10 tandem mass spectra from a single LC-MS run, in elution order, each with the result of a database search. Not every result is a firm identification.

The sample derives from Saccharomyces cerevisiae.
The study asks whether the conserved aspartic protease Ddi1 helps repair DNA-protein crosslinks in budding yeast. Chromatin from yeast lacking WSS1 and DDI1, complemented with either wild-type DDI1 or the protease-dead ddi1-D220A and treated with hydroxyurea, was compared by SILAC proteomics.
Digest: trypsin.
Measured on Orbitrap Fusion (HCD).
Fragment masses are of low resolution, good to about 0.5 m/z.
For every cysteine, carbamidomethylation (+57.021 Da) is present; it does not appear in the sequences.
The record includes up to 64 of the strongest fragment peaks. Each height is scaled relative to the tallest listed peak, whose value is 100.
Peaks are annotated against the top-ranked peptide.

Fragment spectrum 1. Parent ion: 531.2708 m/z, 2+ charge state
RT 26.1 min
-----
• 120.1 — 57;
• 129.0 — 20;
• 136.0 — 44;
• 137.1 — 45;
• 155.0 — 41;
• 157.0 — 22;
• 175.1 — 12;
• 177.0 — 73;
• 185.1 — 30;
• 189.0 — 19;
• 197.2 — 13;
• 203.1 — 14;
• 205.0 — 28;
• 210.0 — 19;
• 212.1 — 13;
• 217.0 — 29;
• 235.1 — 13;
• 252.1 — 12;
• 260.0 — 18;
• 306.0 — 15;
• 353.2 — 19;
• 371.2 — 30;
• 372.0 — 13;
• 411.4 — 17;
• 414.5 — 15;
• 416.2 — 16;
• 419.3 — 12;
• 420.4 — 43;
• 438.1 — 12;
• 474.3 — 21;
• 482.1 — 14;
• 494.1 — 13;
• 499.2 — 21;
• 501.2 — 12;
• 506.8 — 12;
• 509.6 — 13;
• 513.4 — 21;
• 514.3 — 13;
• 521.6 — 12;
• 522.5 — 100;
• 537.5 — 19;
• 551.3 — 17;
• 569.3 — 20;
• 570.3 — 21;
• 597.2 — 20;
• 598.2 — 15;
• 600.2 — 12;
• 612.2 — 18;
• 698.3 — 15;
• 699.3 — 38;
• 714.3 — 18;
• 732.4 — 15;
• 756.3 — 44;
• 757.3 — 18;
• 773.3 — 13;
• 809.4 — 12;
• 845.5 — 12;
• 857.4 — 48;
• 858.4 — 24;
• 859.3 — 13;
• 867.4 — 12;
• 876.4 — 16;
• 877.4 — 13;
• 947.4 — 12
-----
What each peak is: 155.0 is y(1) +K[Label:13C(6)15N(2)], 371.2 is y(3) +SE, 499.2 is y(4) +Q, 612.2 is y(5) +L, 699.3 is y(6) +S, 756.3 is y(7) +G, 857.4 is y(8) +T, 205.0 is b(2) +GF, 306.0 is b(3) +T, 137.1 is y(1)-H2O, 177.0 is a(2), 522.5 is precursor-H2O²⁺, 120.1 is immonium F, 757.3 is y(7) 13C, 858.4 is y(8) 13C
Sequence: GFTGSLQSEK[Label:13C(6)15N(2)]
Conf.: confident, 99%
Monoisotopic mass: 1060.5280 Da
Error: -0.9 ppm
Protein match: Ran-specific GTPase-activating protein 2 (YRB2, P40517)
Organism: Saccharomyces cerevisiae

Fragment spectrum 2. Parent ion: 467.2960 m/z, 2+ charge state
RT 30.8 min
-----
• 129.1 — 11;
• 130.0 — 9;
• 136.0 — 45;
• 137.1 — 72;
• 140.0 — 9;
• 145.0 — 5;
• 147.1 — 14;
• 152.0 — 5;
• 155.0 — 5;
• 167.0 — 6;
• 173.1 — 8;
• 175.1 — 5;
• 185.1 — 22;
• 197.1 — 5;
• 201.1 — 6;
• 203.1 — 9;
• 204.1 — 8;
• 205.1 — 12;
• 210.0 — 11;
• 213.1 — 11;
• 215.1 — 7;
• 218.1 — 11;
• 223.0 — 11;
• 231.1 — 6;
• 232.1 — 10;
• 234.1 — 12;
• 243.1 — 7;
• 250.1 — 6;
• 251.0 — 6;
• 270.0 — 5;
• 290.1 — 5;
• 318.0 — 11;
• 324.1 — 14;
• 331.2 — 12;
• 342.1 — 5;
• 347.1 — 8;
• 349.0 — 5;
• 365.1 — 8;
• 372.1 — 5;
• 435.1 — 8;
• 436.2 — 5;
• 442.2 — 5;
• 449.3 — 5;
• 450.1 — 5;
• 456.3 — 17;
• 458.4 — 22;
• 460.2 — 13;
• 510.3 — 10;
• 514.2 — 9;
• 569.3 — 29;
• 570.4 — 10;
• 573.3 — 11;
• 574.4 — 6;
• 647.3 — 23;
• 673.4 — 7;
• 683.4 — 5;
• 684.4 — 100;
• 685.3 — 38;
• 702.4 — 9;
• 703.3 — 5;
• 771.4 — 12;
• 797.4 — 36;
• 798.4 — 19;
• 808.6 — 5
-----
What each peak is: 185.1 is y(1) +R[Label:13C(6)15N(4)], 456.3 is y(4) +ASI, 569.3 is y(5) +L, 684.4 is y(6) +D, 797.4 is y(7) +I, 250.1 is b(2) +K[Label:13C(6)15N(2)]I, 365.1 is b(3) +D, 167.0 is y(1)-H2O, 232.1 is b(2)-H2O, 347.1 is b(3)-H2O, 460.2 is b(4)-H2O, 458.4 is precursor-H2O²⁺, 570.4 is y(5) 13C, 685.3 is y(6) 13C, 798.4 is y(7) 13C
Sequence: K[Label:13C(6)15N(2)]IDLASIR[Label:13C(6)15N(4)]
Conf.: confident, 99%
Monoisotopic mass: 932.5774 Da
Error: +0.1 ppm
Protein match: ATP-dependent 6-phosphofructokinase subunit alpha (PFK1, P16861)
Organism: Saccharomyces cerevisiae

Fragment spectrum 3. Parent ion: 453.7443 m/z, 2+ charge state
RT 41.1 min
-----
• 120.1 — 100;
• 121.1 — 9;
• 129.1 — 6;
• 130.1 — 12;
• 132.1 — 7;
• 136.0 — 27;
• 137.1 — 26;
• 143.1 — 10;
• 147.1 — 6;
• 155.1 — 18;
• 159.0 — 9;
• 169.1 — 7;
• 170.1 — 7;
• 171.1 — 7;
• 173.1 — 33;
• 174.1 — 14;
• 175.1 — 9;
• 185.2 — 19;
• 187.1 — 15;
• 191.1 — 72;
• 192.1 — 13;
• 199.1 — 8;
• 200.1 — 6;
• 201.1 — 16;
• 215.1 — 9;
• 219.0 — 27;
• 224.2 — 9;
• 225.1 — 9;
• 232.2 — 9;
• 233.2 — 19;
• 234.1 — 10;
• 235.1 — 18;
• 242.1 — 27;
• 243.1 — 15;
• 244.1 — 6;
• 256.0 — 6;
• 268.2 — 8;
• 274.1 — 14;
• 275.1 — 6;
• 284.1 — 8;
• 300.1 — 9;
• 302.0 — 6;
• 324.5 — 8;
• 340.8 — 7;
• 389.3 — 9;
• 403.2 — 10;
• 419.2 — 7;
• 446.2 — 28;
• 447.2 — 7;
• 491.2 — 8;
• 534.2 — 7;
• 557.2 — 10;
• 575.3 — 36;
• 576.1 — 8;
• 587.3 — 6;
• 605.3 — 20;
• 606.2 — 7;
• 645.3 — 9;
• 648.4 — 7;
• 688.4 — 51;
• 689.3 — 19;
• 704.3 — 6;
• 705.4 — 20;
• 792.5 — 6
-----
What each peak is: 155.1 is y(1) +K[Label:13C(6)15N(2)], 242.1 is y(2) +S, 389.3 is y(3) +F, 446.2 is y(4) +G, 575.3 is y(5) +E, 688.4 is y(6) +I, 219.0 is b(2) +AF, 224.2 is y(2)-H2O, 225.1 is y(2)-NH3, 201.1 is b(2)-H2O, 191.1 is a(2), 120.1 is immonium F, 447.2 is y(4) 13C, 576.1 is y(5) 13C, 689.3 is y(6) 13C
Sequence: AFIEGFSK[Label:13C(6)15N(2)]
Conf.: confident, 99%
Monoisotopic mass: 905.4738 Da
Error: +0.3 ppm
Protein match: Ubiquitin fusion degradation protein 4 (UFD4, P33202)
Organism: Saccharomyces cerevisiae

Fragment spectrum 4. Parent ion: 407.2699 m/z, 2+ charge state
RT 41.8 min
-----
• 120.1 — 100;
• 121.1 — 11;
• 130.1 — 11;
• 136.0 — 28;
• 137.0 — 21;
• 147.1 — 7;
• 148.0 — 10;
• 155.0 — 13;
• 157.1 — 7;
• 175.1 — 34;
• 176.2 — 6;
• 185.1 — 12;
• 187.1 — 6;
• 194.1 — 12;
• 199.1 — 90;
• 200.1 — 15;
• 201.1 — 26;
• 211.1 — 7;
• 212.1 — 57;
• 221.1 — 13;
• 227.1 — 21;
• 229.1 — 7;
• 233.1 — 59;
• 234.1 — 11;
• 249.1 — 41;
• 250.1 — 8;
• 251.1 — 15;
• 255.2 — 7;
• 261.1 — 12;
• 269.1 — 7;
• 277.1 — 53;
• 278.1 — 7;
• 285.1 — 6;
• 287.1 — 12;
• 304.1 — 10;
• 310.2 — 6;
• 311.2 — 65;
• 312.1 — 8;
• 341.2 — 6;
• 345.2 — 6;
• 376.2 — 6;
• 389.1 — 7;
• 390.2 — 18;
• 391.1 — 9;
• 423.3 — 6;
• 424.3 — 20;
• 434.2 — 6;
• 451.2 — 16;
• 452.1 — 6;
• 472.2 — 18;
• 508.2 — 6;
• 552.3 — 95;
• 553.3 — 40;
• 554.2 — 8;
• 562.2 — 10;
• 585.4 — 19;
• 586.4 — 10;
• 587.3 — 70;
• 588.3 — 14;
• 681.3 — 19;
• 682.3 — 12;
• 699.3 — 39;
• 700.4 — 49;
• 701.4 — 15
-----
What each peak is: 155.0 is y(1) +K[Label:13C(6)15N(2)], 212.1 is y(2) +G, 311.2 is y(3) +V, 424.3 is y(4) +L, 587.3 is y(5) +Y, 700.4 is y(6) +L, 227.1 is b(2) +IL, 390.2 is b(3) +Y, 194.1 is y(2)-H2O, 199.1 is a(2), 136.0 is immonium Y, 588.3 is y(5) 13C, 701.4 is y(6) 13C
Sequence: ILYLVGK[Label:13C(6)15N(2)]
Conf.: confident, 99%
Monoisotopic mass: 812.5251 Da
Error: +0.2 ppm
Protein match: Coronin-like protein (CRN1, Q06440)
Organism: Saccharomyces cerevisiae

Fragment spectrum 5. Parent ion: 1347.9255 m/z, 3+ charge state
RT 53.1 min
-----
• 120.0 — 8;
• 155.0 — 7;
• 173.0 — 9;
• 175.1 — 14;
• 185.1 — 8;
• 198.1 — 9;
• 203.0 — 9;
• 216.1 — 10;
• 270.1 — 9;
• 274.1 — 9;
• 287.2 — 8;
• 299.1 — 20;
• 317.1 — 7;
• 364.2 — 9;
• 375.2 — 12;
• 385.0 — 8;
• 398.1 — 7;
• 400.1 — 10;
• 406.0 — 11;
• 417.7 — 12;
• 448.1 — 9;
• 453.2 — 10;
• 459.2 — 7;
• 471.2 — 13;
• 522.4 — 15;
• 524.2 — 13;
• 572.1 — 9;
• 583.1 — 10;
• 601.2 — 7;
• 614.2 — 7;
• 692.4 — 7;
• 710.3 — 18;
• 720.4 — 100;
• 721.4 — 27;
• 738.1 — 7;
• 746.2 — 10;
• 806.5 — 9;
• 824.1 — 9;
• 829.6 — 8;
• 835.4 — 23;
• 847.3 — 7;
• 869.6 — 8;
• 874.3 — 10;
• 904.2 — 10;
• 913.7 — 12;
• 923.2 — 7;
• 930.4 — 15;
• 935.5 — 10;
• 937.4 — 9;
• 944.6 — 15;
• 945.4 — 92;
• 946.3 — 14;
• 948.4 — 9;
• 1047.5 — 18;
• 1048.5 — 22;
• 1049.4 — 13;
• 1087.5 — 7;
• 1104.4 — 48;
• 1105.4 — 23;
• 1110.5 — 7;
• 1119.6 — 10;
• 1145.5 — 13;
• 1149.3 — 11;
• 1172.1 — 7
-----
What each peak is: 175.1 is y(1) +R, 274.1 is y(2) +V, 375.2 is y(3) +T, 522.4 is y(4) +F, 720.4 is y(6) +PT, 835.4 is y(7) +D, 1047.5 is y(9) +PD, 524.2 is y(9)²⁺, 1104.4 is y(10) +G, 1172.1 is y(20)²⁺, 203.0 is b(2) +TT, 317.1 is b(3) +N, 746.2 is b(7), 874.3 is b(9) +GA, 1048.5 is y(18)-H2O²⁺, 185.1 is b(2)-H2O, 299.1 is b(3)-H2O, 400.1 is b(4)-H2O, 471.2 is b(5)-H2O, 120.0 is immonium F, 721.4 is y(6) 13C, 1105.4 is y(10) 13C
Sequence: TTNTAQEGAFQNTVPHNDMDNEEVEYGPDDPTFTVR isolated at M+2
Conf.: fairly confident, 90%
Monoisotopic mass: 4038.7450 Da
Protein match: Nuclear migration protein NUM1 (NUM1, Q00402)
Organism: Saccharomyces cerevisiae

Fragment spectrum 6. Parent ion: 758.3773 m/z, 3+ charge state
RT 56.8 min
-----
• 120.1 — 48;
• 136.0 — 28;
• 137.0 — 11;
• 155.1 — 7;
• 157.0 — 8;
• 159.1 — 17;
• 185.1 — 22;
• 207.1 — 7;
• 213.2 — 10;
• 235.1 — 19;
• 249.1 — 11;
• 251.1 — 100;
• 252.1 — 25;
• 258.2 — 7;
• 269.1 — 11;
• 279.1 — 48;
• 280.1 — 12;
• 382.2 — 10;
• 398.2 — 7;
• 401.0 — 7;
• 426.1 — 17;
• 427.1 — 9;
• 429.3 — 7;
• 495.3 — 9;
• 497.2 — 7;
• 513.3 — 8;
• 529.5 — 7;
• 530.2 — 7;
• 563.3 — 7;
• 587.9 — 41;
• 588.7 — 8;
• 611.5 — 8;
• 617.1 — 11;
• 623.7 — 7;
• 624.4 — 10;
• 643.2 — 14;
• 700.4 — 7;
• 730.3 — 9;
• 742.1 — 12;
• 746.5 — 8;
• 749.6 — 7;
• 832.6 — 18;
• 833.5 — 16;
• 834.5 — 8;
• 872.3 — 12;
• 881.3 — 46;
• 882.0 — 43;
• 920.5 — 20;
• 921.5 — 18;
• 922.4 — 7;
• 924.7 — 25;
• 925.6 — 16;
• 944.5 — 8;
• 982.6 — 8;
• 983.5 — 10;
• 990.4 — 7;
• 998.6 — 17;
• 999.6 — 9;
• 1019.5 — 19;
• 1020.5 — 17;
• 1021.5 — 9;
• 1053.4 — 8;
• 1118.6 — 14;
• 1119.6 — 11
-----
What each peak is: 155.1 is y(1) +K[Label:13C(6)15N(2)], 269.1 is y(2) +N, 382.2 is y(3) +L, 495.3 is y(4) +L, 746.5 is y(6) +NH, 833.5 is y(7) +S, 920.5 is y(8) +S, 1019.5 is y(9) +V, 1118.6 is y(10) +V, 497.2 is y(13)³⁺ +EEL, 832.6 is y(15)²⁺ +SS, 881.3 is y(16)²⁺ +P, 587.9 is y(16)³⁺, 924.7 is y(17)²⁺ +S, 279.1 is b(2) +DY, 426.1 is b(3) +F, 513.3 is b(4) +S, 251.1 is a(2), 398.2 is a(3), 120.1 is immonium F, 136.0 is immonium Y, 834.5 is y(7) 13C, 1119.6 is y(10) 13C
Sequence: DYFSPSSEELVVSSNHLLNK[Label:13C(6)15N(2)]
Conf.: confident, 99%
Monoisotopic mass: 2272.1103 Da
Error: -0.1 ppm
Protein match: Dolichyl-diphosphooligosaccharide--protein glycosyltransferase subunit WBP1 (WBP1, P33767)
Organism: Saccharomyces cerevisiae

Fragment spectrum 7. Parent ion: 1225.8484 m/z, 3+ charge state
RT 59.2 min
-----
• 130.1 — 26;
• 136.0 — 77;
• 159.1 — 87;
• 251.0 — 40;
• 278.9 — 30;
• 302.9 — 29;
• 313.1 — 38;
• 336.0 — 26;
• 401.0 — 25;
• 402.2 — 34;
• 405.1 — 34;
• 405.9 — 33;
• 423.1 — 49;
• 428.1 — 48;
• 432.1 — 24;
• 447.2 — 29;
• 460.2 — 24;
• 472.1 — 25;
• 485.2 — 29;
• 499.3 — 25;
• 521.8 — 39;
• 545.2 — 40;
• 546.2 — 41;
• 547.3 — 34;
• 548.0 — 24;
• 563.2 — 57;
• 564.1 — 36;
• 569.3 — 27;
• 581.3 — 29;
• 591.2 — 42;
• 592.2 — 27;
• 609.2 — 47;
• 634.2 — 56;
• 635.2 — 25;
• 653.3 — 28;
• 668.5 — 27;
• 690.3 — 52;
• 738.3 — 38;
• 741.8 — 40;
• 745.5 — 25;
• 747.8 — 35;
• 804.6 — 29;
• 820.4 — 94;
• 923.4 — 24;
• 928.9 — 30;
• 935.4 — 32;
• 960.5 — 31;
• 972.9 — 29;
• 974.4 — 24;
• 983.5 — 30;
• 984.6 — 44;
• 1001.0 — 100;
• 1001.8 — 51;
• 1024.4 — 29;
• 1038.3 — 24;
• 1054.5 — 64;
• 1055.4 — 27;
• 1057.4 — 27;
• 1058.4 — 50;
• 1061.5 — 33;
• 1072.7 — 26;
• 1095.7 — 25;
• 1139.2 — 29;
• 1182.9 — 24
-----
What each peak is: 432.1 is y(3) +ERK, 547.3 is y(4) +D, 634.2 is y(5) +S, 820.4 is y(6) +W, 983.5 is y(7) +Y, 1054.5 is y(8) +A, 928.9 is y(15)²⁺, 972.9 is y(16)²⁺ +S, 1001.0 is y(17)²⁺ +G, 1057.4 is y(18)²⁺ +I, 1139.2 is y(19)²⁺ +Y, 1182.9 is y(20)²⁺ +S, 278.9 is b(2) +YD, 336.0 is b(3) +G, 423.1 is b(4) +S, 609.2 is b(5) +W, 130.1 is y(1)-NH3, 405.1 is b(4)-H2O, 591.2 is b(5)-H2O, 690.3 is b(6)-H2O, 136.0 is immonium Y, 159.1 is immonium W, 635.2 is y(5) 13C, 1055.4 is y(8) 13C
Sequence: YDGSWVN[Deamidated]GDQTSSYIGSCANNDDIAYWSDERK isolated at M+1
Conf.: leaning, 80%

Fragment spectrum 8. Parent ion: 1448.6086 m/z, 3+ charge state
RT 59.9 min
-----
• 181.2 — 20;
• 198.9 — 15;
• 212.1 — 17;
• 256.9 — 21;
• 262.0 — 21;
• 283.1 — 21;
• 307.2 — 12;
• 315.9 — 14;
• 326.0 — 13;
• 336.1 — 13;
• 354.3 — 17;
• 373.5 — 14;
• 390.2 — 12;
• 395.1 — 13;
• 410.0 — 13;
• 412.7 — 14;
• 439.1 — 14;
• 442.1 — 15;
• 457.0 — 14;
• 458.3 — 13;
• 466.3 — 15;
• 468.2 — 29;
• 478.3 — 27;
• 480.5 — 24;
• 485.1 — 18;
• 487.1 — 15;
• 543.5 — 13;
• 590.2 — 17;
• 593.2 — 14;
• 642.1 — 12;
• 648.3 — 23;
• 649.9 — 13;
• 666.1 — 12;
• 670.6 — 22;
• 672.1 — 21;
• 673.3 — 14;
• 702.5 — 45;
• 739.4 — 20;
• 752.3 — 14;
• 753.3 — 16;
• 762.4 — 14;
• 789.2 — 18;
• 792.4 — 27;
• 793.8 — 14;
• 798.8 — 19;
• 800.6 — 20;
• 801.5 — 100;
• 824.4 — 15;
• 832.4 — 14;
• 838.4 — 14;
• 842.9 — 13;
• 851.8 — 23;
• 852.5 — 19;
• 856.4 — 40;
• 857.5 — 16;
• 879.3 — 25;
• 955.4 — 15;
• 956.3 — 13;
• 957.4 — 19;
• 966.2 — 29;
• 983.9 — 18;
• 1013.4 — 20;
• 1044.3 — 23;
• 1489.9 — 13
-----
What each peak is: 262.0 is y(2) +SR, 478.3 is y(4) +DT, 593.2 is y(5) +D, 792.4 is y(8) +AGA, 879.3 is y(9) +S, 966.2 is y(10) +S, 702.5 is y(14)²⁺, 801.5 is y(16)²⁺ +PT, 851.8 is y(17)²⁺ +T, 485.1 is b(4), 648.3 is b(5) +Y, 468.2 is b(4)-NH3
Sequence: NQQNYWDEEFEEDAAQNEEISATPTPNPESSAGADDTSR isolated at M+1
Conf.: fairly confident, 90%
Monoisotopic mass: 4341.7966 Da
Protein match: Eukaryotic translation initiation factor 5B (FUN12, P39730)
Organism: Saccharomyces cerevisiae

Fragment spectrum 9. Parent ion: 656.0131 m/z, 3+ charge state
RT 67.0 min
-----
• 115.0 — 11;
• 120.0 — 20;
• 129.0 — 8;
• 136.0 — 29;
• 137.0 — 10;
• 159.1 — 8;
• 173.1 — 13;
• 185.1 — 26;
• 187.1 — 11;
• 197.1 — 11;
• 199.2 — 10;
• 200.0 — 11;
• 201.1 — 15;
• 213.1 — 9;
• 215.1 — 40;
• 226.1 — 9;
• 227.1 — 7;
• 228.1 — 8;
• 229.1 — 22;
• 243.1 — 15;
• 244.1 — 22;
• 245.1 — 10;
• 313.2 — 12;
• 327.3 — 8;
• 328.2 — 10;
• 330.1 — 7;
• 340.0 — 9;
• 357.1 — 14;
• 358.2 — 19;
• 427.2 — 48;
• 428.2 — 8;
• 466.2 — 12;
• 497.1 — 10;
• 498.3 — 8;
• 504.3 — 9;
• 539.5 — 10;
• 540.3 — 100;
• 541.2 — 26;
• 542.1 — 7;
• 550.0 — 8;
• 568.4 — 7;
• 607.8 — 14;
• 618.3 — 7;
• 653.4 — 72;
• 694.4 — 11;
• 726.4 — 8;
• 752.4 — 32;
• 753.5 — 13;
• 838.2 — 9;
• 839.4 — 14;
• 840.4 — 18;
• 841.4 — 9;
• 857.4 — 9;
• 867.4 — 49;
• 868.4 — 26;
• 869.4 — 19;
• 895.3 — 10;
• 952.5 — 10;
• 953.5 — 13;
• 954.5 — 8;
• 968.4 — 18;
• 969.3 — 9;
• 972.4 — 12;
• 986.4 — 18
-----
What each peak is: 185.1 is y(1) +R[Label:13C(6)15N(4)], 313.2 is y(2) +Q, 427.2 is y(3) +N, 540.3 is y(4) +L, 653.4 is y(5) +I, 327.3 is y(5)²⁺, 752.4 is y(6) +V, 867.4 is y(7) +D, 243.1 is b(2) +EI, 358.2 is b(3) +D, 986.4 is b(8), 607.8 is b(10)²⁺ +LD, 968.4 is b(8)-H2O, 215.1 is a(2), 330.1 is a(3), 136.0 is immonium Y, 428.2 is y(3) 13C, 541.2 is y(4) 13C, 753.5 is y(6) 13C, 868.4 is y(7) 13C, 969.3 is b(8)-H2O 13C
Sequence: EIDYK[Label:13C(6)15N(2)]DDVLDVILNQR[Label:13C(6)15N(4)]
Conf.: confident, 99%
Monoisotopic mass: 1965.0174 Da
Error: +0.0 ppm
Protein match: DNA replication licensing factor MCM7 (MCM7, P38132)
Organism: Saccharomyces cerevisiae

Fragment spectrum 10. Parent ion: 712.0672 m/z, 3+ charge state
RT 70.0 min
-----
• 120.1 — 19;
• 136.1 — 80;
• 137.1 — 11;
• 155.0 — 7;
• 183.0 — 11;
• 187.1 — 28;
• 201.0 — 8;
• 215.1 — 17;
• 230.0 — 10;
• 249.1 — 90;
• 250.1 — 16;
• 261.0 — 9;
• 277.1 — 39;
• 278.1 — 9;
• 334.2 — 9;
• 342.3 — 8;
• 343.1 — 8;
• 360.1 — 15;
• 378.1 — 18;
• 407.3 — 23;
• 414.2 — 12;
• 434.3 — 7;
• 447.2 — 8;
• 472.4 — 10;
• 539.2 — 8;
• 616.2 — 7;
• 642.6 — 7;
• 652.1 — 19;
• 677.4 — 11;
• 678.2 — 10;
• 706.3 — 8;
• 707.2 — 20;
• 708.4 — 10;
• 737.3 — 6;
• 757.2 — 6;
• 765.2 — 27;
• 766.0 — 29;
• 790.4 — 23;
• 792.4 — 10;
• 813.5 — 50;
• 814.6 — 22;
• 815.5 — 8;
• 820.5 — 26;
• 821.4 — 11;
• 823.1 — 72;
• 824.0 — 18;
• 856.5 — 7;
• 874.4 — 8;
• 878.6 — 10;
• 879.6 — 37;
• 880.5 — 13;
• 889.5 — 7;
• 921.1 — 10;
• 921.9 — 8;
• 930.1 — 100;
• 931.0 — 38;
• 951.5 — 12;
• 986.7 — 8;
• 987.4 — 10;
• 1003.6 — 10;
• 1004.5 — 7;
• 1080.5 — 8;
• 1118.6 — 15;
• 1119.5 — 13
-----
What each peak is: 155.0 is y(1) +K[Label:13C(6)15N(2)], 187.1 is y(3)²⁺ +FA, 472.4 is y(4) +V, 813.5 is y(7) +PMI, 407.3 is y(7)²⁺, 820.5 is b(7), 951.5 is b(8) +M, 1080.5 is b(9) +E, 823.1 is b(14)-H2O²⁺, 120.1 is immonium F, 814.6 is y(7) 13C, 821.4 is b(7) 13C
Sequence: R[Label:13C(6)15N(4)]LQELGIMEQIPMIVFAK[Label:13C(6)15N(2)]
Conf.: tentative, 45%